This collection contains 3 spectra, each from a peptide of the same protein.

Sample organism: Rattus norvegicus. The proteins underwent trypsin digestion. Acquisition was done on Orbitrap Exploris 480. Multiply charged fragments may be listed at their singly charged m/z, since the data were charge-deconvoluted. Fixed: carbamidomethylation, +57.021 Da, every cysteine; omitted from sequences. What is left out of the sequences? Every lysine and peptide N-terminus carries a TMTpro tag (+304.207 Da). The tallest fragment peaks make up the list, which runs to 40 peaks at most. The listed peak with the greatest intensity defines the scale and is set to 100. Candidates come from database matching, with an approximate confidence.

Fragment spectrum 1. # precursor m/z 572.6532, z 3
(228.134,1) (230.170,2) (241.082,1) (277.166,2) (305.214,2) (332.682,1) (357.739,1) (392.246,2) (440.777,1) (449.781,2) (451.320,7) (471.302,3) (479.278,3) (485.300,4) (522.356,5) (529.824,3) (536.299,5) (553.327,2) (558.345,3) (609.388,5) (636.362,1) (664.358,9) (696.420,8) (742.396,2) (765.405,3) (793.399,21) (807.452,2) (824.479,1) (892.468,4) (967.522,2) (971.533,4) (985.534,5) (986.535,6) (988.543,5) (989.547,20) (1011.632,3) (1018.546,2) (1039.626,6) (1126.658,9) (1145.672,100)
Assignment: SSGQEVQSSAK
Match confidence: 0.99
Other possibilities: none
Marked peaks: 793.40: b5 | 664.36: b4 | 696.42: y4 | 451.32: y1 | 609.39: y3 | 522.36: y2 | 536.30: b3 | 892.47: b6 | 479.28: b2 | 765.41: a5 | 807.45: y5-NH3 | 392.25: b1 | 305.21: intact tag | 824.48: y5 | 636.36: a4

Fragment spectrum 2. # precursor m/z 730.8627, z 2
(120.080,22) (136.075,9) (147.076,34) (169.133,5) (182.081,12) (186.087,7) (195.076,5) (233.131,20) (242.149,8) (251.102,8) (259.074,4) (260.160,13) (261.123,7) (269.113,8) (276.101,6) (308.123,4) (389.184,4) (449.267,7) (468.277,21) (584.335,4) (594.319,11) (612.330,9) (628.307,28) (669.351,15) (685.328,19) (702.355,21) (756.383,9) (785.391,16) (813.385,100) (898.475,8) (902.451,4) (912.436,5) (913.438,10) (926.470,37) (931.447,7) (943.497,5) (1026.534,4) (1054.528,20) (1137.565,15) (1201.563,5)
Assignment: YCGQLQM(+15.99)IQ
Match confidence: 0.99
Other possibilities: none
Marked peaks: 813.39: b4 | 926.47: b5 | 147.08: y1 | 628.31: b2 | 468.28: b1 | 1054.53: b6 | 685.33: b3 | 785.39: a4 | 1137.57: b7-CH4SO | 260.16: y2 | 136.08: immonium Y | 898.48: a5 | 242.15: y2-H2O | 186.09: int(GQ) | 276.10: int(QM(+15.99)) | 1201.56: b7 | 584.34: y5-CH4SO | 1026.53: a6 | 389.18: y3-H2O

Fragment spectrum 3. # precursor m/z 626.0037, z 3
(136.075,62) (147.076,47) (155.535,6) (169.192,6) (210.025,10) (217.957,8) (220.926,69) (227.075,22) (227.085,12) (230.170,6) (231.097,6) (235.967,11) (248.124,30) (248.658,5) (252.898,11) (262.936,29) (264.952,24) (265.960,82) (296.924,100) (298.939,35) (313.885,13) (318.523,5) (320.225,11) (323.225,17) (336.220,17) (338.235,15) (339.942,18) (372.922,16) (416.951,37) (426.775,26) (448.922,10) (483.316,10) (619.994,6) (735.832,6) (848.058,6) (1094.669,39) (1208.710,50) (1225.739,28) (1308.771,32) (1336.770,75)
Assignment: KDIENQYETQ
Match confidence: 0.99
Other possibilities: none
Marked peaks: 1336.77: b6 | 136.08: immonium Y | 1208.71: b5 | 147.08: y1 | 1094.67: b4 | 1308.77: a6 | 248.12: y2 | 426.78: b2++ | 483.32: b3++ | 619.99: prec-H2O+++ | 231.10: y2-NH3

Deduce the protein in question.
Keratin, type I cytoskeletal 9 (KRT9, P35527, Homo sapiens).

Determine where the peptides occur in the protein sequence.
KDIENQYETQ (339-348), SSGQEVQSSAK (358-368), YCGQLQMIQ (405-413).

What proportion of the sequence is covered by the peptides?
5% of the protein: 30 of 623 residues.